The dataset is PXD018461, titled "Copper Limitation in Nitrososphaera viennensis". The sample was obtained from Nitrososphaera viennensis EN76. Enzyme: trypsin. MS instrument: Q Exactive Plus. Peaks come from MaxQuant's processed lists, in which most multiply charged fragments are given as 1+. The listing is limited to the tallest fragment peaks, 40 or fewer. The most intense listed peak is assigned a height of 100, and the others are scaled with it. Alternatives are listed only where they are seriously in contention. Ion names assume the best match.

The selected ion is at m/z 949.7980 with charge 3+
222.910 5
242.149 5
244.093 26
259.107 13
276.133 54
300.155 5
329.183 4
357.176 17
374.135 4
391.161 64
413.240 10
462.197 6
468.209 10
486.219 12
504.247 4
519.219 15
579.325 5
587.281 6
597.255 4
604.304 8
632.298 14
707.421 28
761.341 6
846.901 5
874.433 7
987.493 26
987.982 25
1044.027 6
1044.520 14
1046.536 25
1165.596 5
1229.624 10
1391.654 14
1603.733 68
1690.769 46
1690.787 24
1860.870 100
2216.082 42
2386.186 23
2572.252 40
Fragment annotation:
  579.33 y4
  707.42 y5
  1046.54 y8
  1391.65 y11
  1603.73 y13
  1690.77 y14
  1860.87 y16
  987.49 y17++
  1044.03 y18++
  2216.08 y19
  2386.19 y21
  276.13 b2
  391.16 b3
  462.20 b4
  519.22 b5
  632.30 b6
  761.34 b7
  874.43 b8
  2572.25 b23
  259.11 b2-NH3
  374.14 b3-NH3
  604.30 a6
  242.15 int(AGI)
  244.09 int(QD)
  300.16 int(GIE)
  357.18 int(DAGI)
  413.24 int(GIEI)
  1044.52 y18++ isotope
Leading candidate: FQDAGIEIIGISPDTEDSHDKFREK [confident]
Mods: none; Molecular formula: C124H191N33O44; Theoretical neutral mass: 2846.3723 Da; Mass error: -0.0 ppm; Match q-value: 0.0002; Protein match: thioredoxin-dependent peroxiredoxin (NVIE_011770, A0A060HJJ0); Location: 61-85; Observed mass: 2846.372 Da; Order not shown by the fragments: F1-Q2, G10-I11, P13-D14, T15-D17, S18-D20, F22-R23, E24-K25